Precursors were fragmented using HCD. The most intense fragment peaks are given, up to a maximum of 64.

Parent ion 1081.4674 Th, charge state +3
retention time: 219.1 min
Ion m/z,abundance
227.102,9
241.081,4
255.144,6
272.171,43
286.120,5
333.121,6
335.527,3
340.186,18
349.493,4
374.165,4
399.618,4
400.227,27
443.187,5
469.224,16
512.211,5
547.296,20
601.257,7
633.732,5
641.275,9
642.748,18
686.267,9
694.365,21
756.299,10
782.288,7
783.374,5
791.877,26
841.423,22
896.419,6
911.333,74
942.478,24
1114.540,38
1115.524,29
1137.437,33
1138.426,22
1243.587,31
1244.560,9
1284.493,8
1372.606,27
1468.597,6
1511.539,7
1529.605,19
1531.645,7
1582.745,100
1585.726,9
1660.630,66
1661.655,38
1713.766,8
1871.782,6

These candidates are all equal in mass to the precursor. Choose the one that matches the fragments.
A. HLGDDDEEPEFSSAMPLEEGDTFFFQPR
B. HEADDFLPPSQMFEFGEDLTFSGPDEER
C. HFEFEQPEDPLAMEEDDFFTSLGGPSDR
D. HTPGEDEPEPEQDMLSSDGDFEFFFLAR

A
Compare the matched b and y ions: 20 for A, 0 for B, 0 for C and 0 for D.

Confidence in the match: high
What each peak is: 1582.745 (y13); 911.333 (b8); 1660.630 (b15); 272.171 (y2); 1114.540 (y9); 1137.437 (b10); 1243.587 (y10); 400.227 (y3); 1372.606 (y11); 791.877 (y13^2); 942.478 (y7); 841.423 (y6); 694.365 (y5); 547.296 (y4); 1529.605 (b14); 340.186 (internal-PLE); 642.748 (b11^2); 469.224 (internal-PLEE); 756.299 (b14-H2O^2); 227.102 (internal-EP); 686.267 (b12^2); 641.275 (internal-PLEEGD); 1284.493 (b11); 1713.766 (y14); 782.288 (b7); 255.144 (y2-NH3); 783.374 (y13-NH3^2)